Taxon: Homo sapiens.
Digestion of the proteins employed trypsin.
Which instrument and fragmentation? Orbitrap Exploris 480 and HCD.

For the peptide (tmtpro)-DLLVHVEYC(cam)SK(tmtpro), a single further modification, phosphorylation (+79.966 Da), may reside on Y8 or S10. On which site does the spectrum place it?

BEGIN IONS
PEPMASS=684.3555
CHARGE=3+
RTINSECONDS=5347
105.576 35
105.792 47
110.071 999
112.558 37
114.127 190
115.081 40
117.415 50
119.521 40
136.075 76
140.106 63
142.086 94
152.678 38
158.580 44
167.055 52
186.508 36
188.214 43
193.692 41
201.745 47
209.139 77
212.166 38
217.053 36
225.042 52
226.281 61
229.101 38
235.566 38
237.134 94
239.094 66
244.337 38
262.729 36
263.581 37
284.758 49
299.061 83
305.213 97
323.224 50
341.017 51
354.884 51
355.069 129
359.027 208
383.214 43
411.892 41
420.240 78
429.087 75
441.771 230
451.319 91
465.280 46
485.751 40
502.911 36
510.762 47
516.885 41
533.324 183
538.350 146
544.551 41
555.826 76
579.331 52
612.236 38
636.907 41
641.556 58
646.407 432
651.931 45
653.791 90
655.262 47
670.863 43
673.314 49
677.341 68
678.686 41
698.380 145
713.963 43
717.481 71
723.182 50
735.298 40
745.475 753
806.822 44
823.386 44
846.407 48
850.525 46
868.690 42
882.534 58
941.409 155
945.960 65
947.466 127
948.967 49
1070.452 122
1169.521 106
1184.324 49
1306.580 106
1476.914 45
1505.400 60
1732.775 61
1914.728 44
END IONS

(tmtpro)-DLLVHVEY(ph)C(cam)SK(tmtpro), modified at Y8. When tested against y2 at 538.350, b8²⁺ at 677.341 and y3 at 698.380, the placement at Y8 holds and the placement at S10 does not.

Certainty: 99%
Assigned peaks:
* 451.32 = y1
* 538.35 = y2
* 698.38 = y3
* 941.41 = y4
* 1070.45 = y5
* 1169.52 = y6
* 1306.58 = y7
* 653.79 = y7²⁺
* 420.24 = b1
* 533.32 = b2
* 646.41 = b3
* 745.48 = b4
* 882.53 = b5
* 441.77 = b5²⁺
* 555.83 = b7²⁺
* 677.34 = b8²⁺
* 717.48 = a4
* 209.14 = internal-VH-CO
* 237.13 = internal-VH
* 110.07 = imm(H)
* 136.08 = imm(Y)
* 305.21 = intact tag